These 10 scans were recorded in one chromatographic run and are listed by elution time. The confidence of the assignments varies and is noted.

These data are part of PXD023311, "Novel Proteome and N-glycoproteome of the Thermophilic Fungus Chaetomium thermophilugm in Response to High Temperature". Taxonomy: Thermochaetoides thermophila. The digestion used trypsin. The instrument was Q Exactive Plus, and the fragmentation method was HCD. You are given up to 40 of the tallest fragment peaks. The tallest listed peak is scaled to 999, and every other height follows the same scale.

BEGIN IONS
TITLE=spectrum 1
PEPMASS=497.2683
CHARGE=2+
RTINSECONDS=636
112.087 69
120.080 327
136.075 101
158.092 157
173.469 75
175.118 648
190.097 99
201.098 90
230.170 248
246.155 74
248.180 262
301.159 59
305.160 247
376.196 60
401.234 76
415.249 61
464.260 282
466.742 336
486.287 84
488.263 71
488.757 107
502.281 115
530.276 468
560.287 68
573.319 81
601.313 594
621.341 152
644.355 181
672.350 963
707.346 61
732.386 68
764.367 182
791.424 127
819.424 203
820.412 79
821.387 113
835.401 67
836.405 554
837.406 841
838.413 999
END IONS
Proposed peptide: (+229.16)-GNEAAFR
Confidence: confident
Explained intensity: 54%; Cleavages seen: 6 of 6; Specificity: one end was not made by the enzyme
Peak identities:
672.350  b5+
175.118  y1+
601.313  b4+
530.276  b3+
120.080  immonium F
464.260  y4+
230.170  cleaved tag
305.160  y2-NH3+
819.424  b6+
644.355  a5+
158.092  y1-NH3+
791.424  a6+
502.281  a3+
488.757  p-NH3++
573.319  a4+
401.234  b2+
488.263  p-H2O++
112.087  immonium R-NH3
707.346  y6+
376.196  y3-NH3+

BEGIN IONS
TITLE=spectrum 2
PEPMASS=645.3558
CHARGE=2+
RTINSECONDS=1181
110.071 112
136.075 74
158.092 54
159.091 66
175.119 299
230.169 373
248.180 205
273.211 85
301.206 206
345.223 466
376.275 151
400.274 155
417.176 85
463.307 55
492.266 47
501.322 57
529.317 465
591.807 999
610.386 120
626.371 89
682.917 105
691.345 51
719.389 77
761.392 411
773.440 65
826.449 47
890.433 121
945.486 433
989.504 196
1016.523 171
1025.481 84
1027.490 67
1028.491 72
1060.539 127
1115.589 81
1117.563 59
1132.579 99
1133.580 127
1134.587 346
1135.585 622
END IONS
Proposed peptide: (+229.16)-AVQ(+0.98)PFGDAVR
Confidence: confident
Explained intensity: 51%; Cleavages seen: 8 of 9
Peak identities:
345.223  y3+
529.317  b3+
945.486  b7+
761.392  y7+
230.169  cleaved tag
175.119  y1+
301.206  b1+
989.504  y9+
1016.523  b8+
400.274  b2+
890.433  y8+
626.371  b4+
273.211  a1+
417.176  PFGD internal
1115.589  b9+
773.440  b5+
501.322  a3+
158.092  y1-NH3+

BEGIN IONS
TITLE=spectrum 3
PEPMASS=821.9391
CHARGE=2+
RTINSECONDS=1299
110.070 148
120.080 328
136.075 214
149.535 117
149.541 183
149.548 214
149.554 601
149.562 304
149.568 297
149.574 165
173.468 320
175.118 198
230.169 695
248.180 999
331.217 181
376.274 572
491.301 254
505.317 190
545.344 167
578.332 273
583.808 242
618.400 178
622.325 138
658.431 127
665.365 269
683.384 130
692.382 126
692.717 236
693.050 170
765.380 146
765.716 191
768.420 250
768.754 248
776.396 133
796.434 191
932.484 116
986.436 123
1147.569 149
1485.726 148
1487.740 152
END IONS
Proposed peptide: (+229.16)-TLTIGPSYGYGQR selected as M+1
Confidence: tentative
Peak identities:
230.169  cleaved tag
136.075  immonium Y
175.118  y1+
331.217  b1+
545.344  b3+
658.431  b4+

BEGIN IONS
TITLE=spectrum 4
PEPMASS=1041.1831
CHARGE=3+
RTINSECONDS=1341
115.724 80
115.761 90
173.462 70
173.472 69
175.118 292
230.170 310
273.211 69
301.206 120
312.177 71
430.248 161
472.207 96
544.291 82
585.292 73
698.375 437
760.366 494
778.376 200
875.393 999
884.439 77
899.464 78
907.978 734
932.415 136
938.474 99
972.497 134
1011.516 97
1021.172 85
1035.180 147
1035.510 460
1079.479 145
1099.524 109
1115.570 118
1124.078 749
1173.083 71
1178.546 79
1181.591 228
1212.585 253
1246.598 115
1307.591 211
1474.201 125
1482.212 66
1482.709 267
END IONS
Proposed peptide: (+229.16)-AENTDN(+0.98)GFVEPNK(+229.16)FNTADIIC(+57.02)HR
Confidence: confident
Explained intensity: 88%; Cleavages seen: 17 of 22
Peak identities:
875.393  b6+
1124.078  y17++
907.978  y13++
760.366  b5+
1035.510  p-NH3+++
698.375  y5+
230.170  cleaved tag
175.118  y1+
1212.585  b18++
1181.591  y18++
1307.591  b10+
430.248  b2+
1035.180  p-H2O+++
1079.479  b8+
932.415  b7+
972.497  y14++
1474.201  b22++
301.206  b1+
1115.570  y17-NH3++
1246.598  y10+
1099.524  y9+
938.474  b13++
472.207  y3+
544.291  b3+
1178.546  b9+
899.464  y13-NH3++
884.439  y7+
585.292  y4+
312.177  y2+
1173.083  y18-NH3++
273.211  a1+

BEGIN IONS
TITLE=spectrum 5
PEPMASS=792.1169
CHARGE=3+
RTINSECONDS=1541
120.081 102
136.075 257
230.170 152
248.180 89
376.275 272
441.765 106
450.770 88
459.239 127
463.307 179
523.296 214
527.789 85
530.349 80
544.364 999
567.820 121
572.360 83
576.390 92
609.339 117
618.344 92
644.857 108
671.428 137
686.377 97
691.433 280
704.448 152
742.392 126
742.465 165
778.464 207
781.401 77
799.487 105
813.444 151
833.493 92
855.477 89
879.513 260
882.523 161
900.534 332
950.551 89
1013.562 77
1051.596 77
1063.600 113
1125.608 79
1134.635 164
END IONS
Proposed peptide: (+229.16)-RTPPPSVPAN(+0.98)LSLPLEEVAR selected as M+1
Confidence: tentative
Other possibilities: (+229.16)-RTPPPSVPANLSLPLEEVAR selected as M+2 - doubtful
Peak identities for the first candidate:
778.464  b5+
230.170  cleaved tag
813.444  y7+
950.551  b16++
1013.562  y9+

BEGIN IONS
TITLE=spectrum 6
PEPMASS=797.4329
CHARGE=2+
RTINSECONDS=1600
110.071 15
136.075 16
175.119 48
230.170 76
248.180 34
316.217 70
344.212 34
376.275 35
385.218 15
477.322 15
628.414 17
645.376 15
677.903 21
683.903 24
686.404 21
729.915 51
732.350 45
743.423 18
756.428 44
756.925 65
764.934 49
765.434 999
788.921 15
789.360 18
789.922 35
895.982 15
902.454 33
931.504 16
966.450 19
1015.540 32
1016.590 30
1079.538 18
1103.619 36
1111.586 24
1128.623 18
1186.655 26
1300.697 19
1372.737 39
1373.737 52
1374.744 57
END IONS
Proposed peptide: (+229.16)-NM(+15.99)SW(+31.99)GILINLR
Confidence: tentative
Peak identities:
765.434  p-CH4SO++
230.170  cleaved tag
316.217  a1+
175.119  y1+
732.350  b4-CH4SO+
1103.619  y9+
344.212  b1+
902.454  b6-CH4SO+
1015.540  b7-CH4SO+
1016.590  y8+
1186.655  y10-CH4SO+
966.450  b6+
1128.623  b8-CH4SO+
1079.538  b7+
628.414  y5+
788.921  p-NH3++
385.218  y3-NH3+

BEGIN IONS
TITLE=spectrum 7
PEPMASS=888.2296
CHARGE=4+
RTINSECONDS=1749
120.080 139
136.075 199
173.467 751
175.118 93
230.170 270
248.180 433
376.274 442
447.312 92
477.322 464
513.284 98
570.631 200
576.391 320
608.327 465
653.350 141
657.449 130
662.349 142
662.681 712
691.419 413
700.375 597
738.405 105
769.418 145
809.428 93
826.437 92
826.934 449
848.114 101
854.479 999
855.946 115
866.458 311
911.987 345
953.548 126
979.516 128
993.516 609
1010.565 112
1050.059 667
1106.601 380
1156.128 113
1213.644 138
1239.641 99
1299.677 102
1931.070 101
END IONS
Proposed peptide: (+229.16)-AEVAQHK(+229.16)DEAN(+0.98)GIYIIVDNGVYDVTK(+229.16)
Confidence: confident
Explained intensity: 78%; Cleavages seen: 16 of 25
Peak identities:
854.479  y5+
662.681  b14+++
1050.059  b15++
993.516  b14++
700.375  b15+++
608.327  b13+++
477.322  y2+
826.934  b11++
376.274  y1+
691.419  y4+
1106.601  b16++
911.987  b13++
576.391  y3+
866.458  b20+++
230.170  cleaved tag
570.631  b12+++
136.075  immonium Y
769.418  b10++
1213.644  b18++
953.548  y6+
1156.128  b17++
1010.565  y7+
738.405  QHK(+229.16)D internal
1239.641  y9+
513.284  b10+++
809.428  b18+++

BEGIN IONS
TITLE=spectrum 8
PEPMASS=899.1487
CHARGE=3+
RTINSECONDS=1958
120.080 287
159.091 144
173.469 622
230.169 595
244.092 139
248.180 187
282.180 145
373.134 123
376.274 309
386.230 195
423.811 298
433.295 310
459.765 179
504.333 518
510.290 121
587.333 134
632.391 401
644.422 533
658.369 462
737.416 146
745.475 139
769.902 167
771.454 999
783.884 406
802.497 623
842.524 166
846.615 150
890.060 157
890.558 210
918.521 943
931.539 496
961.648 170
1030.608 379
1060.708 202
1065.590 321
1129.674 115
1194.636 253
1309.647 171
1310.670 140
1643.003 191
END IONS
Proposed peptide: none found

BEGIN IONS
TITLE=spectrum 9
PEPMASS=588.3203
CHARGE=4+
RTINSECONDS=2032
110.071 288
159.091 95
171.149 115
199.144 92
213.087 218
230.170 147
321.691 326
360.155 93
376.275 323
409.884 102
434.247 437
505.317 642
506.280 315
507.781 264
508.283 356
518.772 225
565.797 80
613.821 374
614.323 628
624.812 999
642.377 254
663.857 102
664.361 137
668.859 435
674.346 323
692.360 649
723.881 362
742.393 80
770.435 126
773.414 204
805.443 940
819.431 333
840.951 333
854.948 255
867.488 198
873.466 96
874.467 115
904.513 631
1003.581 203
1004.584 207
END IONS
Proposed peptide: (+229.16)-FEWLVVVPDFPGAHEK(+229.16), carrying a sodium ion in place of a proton (+21.982 Da) at an undetermined site
Confidence: fairly confident
Peak identities:
624.812  y9++
805.443  b4+
692.360  b3+
505.317  y2+
904.513  b5+
434.247  y6++
723.881  y11++
321.691  y3++
376.275  y1+
674.346  y10++
506.280  b2+
110.071  immonium H
507.781  y7++
642.377  y3+
1004.584  b6+ isotope
773.414  y12++
1003.581  b6+
867.488  y6+
230.170  cleaved tag
664.361  a3+
770.435  y5+
171.149  VV-CO internal
159.091  immonium W
199.144  VV internal

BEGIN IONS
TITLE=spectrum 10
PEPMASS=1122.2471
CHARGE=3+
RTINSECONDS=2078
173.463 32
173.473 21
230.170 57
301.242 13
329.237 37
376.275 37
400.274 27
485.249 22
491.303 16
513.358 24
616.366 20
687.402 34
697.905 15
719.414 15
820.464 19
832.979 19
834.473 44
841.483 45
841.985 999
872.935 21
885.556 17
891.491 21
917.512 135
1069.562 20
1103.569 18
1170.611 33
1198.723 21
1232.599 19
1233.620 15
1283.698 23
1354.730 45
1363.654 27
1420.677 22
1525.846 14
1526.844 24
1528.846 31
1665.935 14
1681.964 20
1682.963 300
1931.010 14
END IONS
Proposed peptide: (+229.16)-SIWAFGPDEM(+15.99)GPNILQDDTLPTEVDK(+229.16) selected as M+2
Confidence: leaning
Other possibilities: (+229.16)-SIWAFGPDEMGP(+15.99)NILQDDTLPTEVDK(+229.16) selected as M+2 - doubtful; (+229.16)-SIWAFGPDEM(+15.99)GPN(+0.98)ILQDDTLPTEVDK(+229.16) selected as M+1 - doubtful
Peak identities for the first candidate:
917.512  y6+
230.170  cleaved tag
834.473  b5+
376.275  y1+
687.402  b4+
891.491  b6+
616.366  b3+
820.464  y5+
1103.569  b8+
491.303  y2+
719.414  y4+